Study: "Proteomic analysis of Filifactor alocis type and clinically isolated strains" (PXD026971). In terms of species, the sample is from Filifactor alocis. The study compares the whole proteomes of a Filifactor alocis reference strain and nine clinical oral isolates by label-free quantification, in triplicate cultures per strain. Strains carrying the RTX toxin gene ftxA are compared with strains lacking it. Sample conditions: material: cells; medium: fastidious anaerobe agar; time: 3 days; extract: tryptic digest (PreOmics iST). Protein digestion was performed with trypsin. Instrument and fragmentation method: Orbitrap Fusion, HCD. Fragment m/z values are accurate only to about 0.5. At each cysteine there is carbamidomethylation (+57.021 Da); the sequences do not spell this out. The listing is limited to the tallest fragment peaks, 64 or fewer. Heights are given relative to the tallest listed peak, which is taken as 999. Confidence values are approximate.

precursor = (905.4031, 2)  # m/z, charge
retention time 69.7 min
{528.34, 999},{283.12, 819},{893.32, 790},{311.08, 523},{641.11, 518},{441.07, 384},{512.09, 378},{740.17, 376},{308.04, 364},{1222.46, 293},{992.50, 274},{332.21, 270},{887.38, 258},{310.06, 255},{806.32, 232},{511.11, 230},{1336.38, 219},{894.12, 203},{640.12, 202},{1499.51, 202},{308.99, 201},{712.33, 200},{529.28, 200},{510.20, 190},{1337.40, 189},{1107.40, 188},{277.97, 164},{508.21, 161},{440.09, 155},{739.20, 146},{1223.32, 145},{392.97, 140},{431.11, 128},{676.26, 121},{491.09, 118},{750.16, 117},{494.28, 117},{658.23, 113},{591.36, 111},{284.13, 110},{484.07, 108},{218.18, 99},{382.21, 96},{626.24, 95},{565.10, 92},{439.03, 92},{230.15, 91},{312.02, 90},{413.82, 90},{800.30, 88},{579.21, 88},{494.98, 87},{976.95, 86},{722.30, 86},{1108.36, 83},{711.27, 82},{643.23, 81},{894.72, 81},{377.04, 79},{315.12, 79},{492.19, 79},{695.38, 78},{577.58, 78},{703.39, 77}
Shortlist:
* YFYNDDVSYDPVNAK (prob. 99%)
Mods: none | Elemental formula: C83H112N18O28 | Calculated monoisotopic mass: 1808.7893 Da | Precursor mass error: +1.3 ppm | Matched intensity: 52% | Organism: Filifactor alocis | Neutral mass: 1808.792 Da | Stretches of unproven order: Y1-F2, A14-K15
Peak assignments: y2 (218.18), a2 (283.12), b2 (311.08), y3-NH3 (315.12), y3 (332.21), y4 (431.11), y5-H2O (510.20), y5-NH3 (511.11), y5 (528.34), y5 isotope (529.28), y6-NH3 (626.24), y6 (643.23), b5 (703.39), b6-H2O (800.30), y7 (806.32), y8 (893.32), y8 isotope (894.12), y9 (992.50), y10 (1107.40), y10 isotope (1108.36), y11 (1222.46), y11 isotope (1223.32), y12 (1336.38), y12 isotope (1337.40), y13 (1499.51)